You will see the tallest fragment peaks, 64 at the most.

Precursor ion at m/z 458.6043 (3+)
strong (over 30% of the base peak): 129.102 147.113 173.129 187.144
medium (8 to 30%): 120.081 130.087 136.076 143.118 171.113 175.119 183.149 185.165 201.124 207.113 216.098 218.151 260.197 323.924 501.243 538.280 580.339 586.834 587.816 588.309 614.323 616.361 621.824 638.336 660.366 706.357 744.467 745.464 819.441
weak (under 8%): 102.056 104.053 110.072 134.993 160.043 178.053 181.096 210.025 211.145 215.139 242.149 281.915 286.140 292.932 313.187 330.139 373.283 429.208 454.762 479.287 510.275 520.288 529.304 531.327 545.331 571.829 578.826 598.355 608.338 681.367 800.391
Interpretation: TIKEVQKETGIK
Assignment confidence: 0.90
PTMs: none
Formula: C60H108N16O20
Calculated mass: 1372.7926 Da
Mass error: -1.1 ppm
Protein match: Glutamate--tRNA ligase (gltX, P67021)
Taxon: Staphylococcus aureus
Ion assignments:
102.056,imm. E
129.102,y1-18
130.087,y1-17
147.113,y1
187.144,a2
201.124,y4-17^2
215.139,b2
260.197,y2
520.288,b9-18^2
529.304,b9^2
571.829,y10-17^2
580.339,y10^2

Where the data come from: The sample under study is from Staphylococcus aureus. Conditions of this sample: material: cytoplasmic proteins; method: label-free nanoLC-MS/MS. Protease for the digest: trypsin.